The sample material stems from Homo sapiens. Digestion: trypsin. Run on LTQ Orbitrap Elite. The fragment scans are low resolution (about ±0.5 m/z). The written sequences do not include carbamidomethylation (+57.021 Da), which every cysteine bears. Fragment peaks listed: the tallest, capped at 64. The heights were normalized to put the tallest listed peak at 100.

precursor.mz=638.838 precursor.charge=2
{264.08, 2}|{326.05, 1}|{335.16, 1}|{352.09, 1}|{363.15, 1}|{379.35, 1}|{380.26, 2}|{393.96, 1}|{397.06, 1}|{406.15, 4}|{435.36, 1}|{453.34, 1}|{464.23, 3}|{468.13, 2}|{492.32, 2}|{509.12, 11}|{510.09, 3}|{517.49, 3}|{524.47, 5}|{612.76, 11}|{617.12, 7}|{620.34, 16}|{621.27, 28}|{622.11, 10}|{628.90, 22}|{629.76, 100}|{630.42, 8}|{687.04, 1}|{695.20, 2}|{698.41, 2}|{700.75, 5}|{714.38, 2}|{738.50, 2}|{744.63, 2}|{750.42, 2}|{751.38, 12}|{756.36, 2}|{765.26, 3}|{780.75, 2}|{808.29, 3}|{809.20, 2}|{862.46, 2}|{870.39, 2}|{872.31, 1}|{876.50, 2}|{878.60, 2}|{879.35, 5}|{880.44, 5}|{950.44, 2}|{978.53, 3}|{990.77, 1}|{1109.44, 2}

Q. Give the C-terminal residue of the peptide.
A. K = lysine.

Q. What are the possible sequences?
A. QPGNETADTVLK[Label:2H(4)]
Probability correct: 99%

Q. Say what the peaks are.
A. {"y_4": 464.23, "b_5-NH3": 509.12, "b_5-NH3 13C": 510.09, "prec-H2O^2": 629.76, "y_7": 751.38}